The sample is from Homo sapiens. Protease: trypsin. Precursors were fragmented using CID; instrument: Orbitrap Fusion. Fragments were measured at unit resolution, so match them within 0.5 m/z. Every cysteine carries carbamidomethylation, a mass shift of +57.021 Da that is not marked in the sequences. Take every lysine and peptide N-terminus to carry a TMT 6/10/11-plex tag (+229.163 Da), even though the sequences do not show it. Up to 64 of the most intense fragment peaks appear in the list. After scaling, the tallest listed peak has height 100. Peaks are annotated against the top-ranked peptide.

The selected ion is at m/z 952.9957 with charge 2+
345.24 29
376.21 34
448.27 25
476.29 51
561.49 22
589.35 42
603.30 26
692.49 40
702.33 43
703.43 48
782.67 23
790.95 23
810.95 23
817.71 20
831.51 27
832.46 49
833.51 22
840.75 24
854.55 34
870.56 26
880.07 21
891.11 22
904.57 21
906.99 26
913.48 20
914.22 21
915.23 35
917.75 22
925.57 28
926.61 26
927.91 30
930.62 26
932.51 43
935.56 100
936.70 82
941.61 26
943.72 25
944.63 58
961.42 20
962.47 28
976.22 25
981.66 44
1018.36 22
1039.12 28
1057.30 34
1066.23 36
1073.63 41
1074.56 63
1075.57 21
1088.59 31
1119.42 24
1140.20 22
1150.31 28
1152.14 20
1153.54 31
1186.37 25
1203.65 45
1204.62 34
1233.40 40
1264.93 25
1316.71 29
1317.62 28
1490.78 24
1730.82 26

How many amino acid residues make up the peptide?
Number of residues: 14.

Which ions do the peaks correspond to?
[(703.43, "y6"), (832.46, "y7 +E"), (961.42, "y8 +E"), (1074.56, "y9 +L"), (1203.65, "y10 +E"), (1316.71, "y11 +L"), (345.24, "b1 +D"), (476.29, "b2 +M"), (589.35, "b3 +L"), (702.33, "b4 +L"), (831.51, "b5 +E"), (1073.63, "b7 +LE"), (1730.82, "b13"), (448.27, "a2"), (561.49, "a3"), (833.51, "y7 iso1"), (1075.57, "y9 iso1"), (1204.62, "y10 iso1"), (1317.62, "y11 iso1")]

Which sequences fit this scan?
1. DMLLELEEQLAESR	secure, 99%

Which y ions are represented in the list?
y6, y7, y8, y9, y10 and y11.

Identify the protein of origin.
Leucine-rich repeat flightless-interacting protein 1 (LRRFIP1, Q32MZ4), residues 197 to 210.

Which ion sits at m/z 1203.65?
The peak at m/z 1203.65 belongs to y10, i.e. the last 10 residues (ELEEQLAESR), charge 1+.

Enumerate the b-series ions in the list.
b1, b2, b3, b4, b5, b7 and b13.